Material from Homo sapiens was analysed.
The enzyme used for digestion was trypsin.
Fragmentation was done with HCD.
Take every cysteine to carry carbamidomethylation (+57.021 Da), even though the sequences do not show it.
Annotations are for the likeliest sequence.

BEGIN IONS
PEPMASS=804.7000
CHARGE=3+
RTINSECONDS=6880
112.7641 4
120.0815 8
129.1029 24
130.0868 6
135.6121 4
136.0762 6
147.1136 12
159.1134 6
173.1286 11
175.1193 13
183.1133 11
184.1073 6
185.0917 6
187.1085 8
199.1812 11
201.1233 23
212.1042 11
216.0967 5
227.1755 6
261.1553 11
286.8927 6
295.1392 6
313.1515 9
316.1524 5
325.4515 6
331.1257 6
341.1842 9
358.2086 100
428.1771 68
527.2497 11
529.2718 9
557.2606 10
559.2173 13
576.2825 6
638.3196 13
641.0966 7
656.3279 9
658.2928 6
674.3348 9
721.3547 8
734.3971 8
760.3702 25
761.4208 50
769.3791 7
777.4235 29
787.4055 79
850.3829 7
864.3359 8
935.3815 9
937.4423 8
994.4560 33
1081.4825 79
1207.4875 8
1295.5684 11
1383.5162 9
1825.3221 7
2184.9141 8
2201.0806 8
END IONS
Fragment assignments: 147.1136 [y1] | 261.1553 [y2] | 358.2086 [y3] | 721.3547 [y6] | 850.3829 [y7] | 937.4423 [y8] | 994.4560 [y9] | 1081.4825 [y10] | 1295.5684 [y12] | 201.1233 [b2] | 674.3348 [b7] | 129.1029 [y1-H2O] | 130.0868 [y1-NH3] | 341.1842 [y3-NH3] | 183.1133 [b2-H2O] | 557.2606 [b6-H2O] | 656.3279 [b7-H2O] | 173.1286 [a2] | 159.1134 [internal SV-CO] | 184.1073 [internal PN-CO] | 185.0917 [internal PS] | 187.1085 [internal SV] | 212.1042 [internal PN] | 216.0967 [internal SQ] | 295.1392 [internal PSQ-H2O] | 313.1515 [internal PSQ] | 331.1257 [internal SQD] | 428.1771 [internal PSQD] | 527.2497 [internal PSQDV] | 120.0815 [Imm-F]
Putative IDs:
- VTESASVMPSQDVSGSEDTFPNK (prob. 99%)
Mods: none
Molecular formula: C100H158N26O41S
Monoisotopic mass: 2411.0798 Da
Error: -0.7 ppm
Intensity explained: 59%
Backbone bonds with an ion: 11 of 22
Taxon: Homo sapiens
Measured neutral mass: 2411.078 Da
Residues the ladder does not order: V1-T2, E3-V7, M8-Q11, D12-V13, D18-F20